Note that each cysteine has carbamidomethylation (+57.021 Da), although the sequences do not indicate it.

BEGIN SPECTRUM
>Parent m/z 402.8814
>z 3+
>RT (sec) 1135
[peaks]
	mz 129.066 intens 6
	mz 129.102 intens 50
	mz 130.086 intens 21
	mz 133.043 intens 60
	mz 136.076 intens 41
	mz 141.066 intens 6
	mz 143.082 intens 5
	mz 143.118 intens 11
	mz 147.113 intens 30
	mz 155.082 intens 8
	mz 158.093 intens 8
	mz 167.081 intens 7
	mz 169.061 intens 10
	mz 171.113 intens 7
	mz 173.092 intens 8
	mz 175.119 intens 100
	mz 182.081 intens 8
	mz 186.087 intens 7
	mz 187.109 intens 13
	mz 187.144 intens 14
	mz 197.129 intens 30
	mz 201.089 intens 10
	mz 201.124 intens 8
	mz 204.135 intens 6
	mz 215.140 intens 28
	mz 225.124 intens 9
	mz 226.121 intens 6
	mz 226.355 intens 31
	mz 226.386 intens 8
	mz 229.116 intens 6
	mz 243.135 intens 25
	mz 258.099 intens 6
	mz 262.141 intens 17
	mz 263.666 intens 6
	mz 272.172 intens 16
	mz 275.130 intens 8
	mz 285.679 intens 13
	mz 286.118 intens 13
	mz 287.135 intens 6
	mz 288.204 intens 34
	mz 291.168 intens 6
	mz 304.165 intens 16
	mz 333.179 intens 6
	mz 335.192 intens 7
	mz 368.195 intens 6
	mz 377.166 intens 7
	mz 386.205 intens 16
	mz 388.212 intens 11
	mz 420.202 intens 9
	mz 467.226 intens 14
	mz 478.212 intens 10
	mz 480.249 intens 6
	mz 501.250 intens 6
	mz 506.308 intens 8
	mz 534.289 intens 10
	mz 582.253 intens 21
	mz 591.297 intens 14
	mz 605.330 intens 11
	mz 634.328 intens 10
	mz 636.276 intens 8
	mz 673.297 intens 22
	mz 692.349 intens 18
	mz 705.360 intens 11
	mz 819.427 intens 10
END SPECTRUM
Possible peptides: {"LHHPLEFADK": "strong, 90%"}
Calculated mass: 1205.6193 Da
Mass error: +2.5 ppm
Intensity explained: 18%
Bond coverage: 6 of 9
Source protein: Rho GTPase-activating protein 32 (ARHGAP32, A7KAX9)
Location: 1224-1233
Observed mass: 1205.622 Da
Order not fixed by the main ion series: L1-H3, L5-E6
Matched peaks:
| m/z | ion |
|---|---|
| 129.102 | y1-H2O |
| 147.113 | y1 |
| 243.135 | b4(2+) |
| 130.086 | y1-NH3 |
| 262.141 | y2 |
| 388.212 | b3 |
| 819.427 | y7 |
| 333.179 | y3 |
| 480.249 | y4 |

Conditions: The specimen is from Homo sapiens. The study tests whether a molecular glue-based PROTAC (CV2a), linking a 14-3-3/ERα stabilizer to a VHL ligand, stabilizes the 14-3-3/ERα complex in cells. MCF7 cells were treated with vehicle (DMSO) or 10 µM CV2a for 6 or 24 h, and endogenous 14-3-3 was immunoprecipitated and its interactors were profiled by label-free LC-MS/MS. Sample details: strain: MCF7; material: cells; extract: pan-14-3-3 immunoprecipitation. Proteolysis was carried out with trypsin. MS instrument: Orbitrap Exploris 480 | fragmentation: HCD.